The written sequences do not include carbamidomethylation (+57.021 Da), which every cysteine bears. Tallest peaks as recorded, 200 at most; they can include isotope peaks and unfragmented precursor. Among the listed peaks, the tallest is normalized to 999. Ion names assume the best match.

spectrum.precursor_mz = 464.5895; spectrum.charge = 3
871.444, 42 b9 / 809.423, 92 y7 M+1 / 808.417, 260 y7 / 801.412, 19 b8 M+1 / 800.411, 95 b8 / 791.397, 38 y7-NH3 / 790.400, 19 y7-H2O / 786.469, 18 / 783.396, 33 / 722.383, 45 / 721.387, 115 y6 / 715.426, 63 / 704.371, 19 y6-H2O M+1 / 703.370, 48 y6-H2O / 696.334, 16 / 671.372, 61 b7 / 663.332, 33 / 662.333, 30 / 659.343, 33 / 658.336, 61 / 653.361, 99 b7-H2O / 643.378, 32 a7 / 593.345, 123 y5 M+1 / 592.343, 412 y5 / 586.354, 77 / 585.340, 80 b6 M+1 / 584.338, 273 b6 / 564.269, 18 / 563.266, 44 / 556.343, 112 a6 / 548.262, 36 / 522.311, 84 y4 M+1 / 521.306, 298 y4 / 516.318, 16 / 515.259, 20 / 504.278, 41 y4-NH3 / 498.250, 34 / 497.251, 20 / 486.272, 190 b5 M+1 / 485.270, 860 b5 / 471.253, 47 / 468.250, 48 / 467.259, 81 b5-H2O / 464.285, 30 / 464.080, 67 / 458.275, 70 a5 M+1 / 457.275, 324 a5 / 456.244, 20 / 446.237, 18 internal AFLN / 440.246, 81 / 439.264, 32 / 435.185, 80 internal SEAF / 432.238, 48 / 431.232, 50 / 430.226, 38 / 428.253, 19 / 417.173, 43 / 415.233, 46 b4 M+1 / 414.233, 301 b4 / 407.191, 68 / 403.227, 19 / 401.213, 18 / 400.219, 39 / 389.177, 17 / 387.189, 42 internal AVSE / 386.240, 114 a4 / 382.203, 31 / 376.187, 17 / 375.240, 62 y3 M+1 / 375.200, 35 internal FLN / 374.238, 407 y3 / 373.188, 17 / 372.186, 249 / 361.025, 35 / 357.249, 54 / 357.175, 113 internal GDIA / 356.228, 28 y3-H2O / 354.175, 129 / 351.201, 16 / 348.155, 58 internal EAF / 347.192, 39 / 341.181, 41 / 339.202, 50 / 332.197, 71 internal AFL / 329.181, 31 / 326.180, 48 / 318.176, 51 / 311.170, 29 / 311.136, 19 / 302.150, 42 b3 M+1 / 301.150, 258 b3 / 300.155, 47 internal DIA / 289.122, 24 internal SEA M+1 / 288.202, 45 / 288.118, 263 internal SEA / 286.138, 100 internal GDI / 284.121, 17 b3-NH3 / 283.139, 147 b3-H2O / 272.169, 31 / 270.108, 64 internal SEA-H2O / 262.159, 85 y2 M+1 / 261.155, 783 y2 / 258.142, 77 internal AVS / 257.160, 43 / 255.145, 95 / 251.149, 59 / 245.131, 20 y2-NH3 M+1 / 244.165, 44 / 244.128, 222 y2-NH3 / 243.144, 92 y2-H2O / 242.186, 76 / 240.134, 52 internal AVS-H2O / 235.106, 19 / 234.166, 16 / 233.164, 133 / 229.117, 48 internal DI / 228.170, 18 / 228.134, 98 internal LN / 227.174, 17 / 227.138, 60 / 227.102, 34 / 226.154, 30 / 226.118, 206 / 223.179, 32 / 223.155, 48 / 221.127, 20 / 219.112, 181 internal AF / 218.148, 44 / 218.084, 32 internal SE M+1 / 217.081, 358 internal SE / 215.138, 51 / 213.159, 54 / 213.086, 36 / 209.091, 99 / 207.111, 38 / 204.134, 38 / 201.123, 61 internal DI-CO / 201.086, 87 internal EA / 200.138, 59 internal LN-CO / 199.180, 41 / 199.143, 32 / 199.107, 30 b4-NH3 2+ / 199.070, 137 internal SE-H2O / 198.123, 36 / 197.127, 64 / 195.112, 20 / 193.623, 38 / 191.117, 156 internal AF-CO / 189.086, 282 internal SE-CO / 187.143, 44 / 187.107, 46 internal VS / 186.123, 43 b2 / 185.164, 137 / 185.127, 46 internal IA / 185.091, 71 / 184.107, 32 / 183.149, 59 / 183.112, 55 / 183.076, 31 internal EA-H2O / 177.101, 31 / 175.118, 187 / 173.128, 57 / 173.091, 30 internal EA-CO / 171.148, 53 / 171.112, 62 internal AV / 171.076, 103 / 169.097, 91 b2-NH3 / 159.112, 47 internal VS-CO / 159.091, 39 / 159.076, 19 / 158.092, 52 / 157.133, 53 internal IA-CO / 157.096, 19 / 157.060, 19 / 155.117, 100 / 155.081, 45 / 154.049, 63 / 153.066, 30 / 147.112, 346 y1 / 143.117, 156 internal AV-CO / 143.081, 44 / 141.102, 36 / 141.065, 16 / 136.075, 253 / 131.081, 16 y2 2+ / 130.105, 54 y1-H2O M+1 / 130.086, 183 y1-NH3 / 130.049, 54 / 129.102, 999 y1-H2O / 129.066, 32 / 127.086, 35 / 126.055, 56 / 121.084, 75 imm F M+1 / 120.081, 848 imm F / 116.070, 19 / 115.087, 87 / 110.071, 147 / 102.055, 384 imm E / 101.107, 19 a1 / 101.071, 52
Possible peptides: {"KGDIAVSEAFLNK": "confident, 99%"}
Mods: none | Elemental formula: C62H102N16O20 | Theoretical neutral mass: 1390.7456 Da | Precursor error: +0.7 ppm | Explained intensity: 68% | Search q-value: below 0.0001 | Protein match: Methyltransferase domain-containing protein (PTTT1_LOCUS10977, A0A8J9S2A7) | Position in protein: 242-254 | Species: Phaeodactylum tricornutum | Neutral mass: 1390.747 Da | Residues the ladder does not order: K1-G2
Probably mixed in: HLYTLVVTDAEK, 3+, precursor 463.59. Ions: b2 251.149, y3 347.192, b4 515.259, y5 563.266, y6 662.333

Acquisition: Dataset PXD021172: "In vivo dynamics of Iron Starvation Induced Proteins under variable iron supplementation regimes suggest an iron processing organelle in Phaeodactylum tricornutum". Taxon: Phaeodactylum tricornutum. Conditions of this sample: material: cells. Proteolysis was carried out with trypsin. Spectra from Q Exactive Plus.